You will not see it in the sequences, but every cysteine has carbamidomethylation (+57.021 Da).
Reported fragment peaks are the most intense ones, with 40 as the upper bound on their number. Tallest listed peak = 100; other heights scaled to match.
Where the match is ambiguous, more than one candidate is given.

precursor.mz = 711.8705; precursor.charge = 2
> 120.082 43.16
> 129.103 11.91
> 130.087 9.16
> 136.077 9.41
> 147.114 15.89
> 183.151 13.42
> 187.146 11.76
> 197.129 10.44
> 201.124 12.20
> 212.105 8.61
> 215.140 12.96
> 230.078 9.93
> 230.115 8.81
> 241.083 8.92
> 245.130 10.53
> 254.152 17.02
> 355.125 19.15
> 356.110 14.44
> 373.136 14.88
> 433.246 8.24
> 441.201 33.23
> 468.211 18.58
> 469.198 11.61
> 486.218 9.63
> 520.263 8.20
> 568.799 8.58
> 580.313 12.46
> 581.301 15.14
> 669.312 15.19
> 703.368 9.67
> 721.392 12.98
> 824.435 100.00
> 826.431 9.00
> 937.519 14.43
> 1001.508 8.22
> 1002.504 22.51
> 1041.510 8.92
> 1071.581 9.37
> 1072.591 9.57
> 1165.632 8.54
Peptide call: QEDIIPFFQSAK
Conf.: 99%
Elemental formula: C66H99N15O20 | Theoretical neutral mass: 1421.7191 Da | Mass error: +5.2 ppm | From protein: UDP-arabinopyranose mutase 1 (RGP1, Q9SRT9) | Location: 293-304 | Species: Arabidopsis thaliana | Neutral mass: 1421.726 Da | Cleavage: one end was not made by the enzyme
Annotation: 824.435 y7, 120.082 imm. F, 355.125 b3-H2O, 468.211 b4-H2O, 147.114 y1, 581.301 b5-H2O, 373.136 b3, 356.110 b3-NH3, 937.519 y8, 580.313 y5, 201.124 y2-NH3, 129.103 y1-H2O, 469.198 b4-NH3, 245.130 internal-PF, 486.218 b4, 130.087 y1-NH3, 241.083 b2-NH3, 230.115 a2, 1165.632 y10, 433.246 y4

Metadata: Taxonomy: Arabidopsis thaliana. Sample conditions: strain: Col-0; genotype: wild type; material: seedlings (cotyledons); treatment: lincomycin; time: 6 days after sowing; extract: soluble protein fraction. Protein cleavage by trypsin. Instrument | Q Exactive.